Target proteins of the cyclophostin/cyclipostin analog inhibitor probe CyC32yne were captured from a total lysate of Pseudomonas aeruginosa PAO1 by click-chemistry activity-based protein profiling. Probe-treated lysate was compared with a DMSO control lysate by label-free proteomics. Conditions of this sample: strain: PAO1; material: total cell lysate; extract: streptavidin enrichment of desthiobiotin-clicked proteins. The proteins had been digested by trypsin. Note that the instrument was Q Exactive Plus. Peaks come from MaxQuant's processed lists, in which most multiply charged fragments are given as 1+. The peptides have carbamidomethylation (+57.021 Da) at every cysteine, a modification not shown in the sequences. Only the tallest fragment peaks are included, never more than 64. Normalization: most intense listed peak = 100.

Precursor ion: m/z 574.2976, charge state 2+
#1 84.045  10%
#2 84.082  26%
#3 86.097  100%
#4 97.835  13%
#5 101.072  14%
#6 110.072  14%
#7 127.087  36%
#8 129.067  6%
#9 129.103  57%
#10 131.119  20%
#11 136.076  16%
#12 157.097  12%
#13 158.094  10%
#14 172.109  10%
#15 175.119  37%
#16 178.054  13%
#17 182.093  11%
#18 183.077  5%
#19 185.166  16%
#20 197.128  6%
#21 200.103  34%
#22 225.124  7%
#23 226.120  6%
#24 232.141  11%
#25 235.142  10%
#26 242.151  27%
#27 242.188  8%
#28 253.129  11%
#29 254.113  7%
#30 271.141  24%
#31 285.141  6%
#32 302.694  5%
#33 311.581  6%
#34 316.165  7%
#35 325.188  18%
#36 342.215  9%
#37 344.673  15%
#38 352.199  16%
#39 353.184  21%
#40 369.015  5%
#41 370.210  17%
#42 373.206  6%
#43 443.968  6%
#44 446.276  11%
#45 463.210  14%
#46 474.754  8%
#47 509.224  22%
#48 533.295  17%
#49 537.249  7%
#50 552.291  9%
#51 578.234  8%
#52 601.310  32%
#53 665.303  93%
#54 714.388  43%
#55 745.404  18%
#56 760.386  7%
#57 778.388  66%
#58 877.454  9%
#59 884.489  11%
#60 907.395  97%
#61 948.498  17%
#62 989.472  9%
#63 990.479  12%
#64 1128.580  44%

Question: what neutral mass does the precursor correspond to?
Applying (m/z − 1.00728) × 2 yields 1146.581 Da.

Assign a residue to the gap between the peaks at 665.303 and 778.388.
That is a gap of 113.085, so it matches leucine or isoleucine (L/I) (residue mass 113.084).

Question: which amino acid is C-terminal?
Arginine, i.e. R.

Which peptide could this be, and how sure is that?
QAAVIGAGTM(ox)GR (secure)

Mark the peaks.
175.12: y1+, 232.14: y2+, 537.25: y5+, 665.30: y7+, 778.39: y8+, 877.45: y9+, 948.50: y10+, 474.75: y10++, 200.10: b2+, 271.14: b3+, 370.21: b4+, 158.09: y1-NH3+, 601.31: y7-CH4SO+, 714.39: y8-CH4SO+, 760.39: y8-H2O+, 182.09: b2-H2O+, 183.08: b2-NH3+, 253.13: b3-H2O+, 254.11: b3-NH3+, 352.20: b4-H2O+, 353.18: b4-NH3+, 101.07: a1+, 172.11: a2+, 342.22: a4+, 129.07: int GA, 242.15: int AAV, 84.05: immonium Q-NH3, 86.10: immonium L/I

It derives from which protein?
3-hydroxyacyl-CoA dehydrogenase (ALP65_02068, A0A3M5EXV2), residues 32 to 43 (shared; other genes: 7).

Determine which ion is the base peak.
m/z 86.097 is immonium L/I: the immonium ion of leucine or isoleucine.

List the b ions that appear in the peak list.
b2, b3 and b4.

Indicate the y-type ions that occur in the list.
y1, y2, y5, y7, y8, y9 and y10.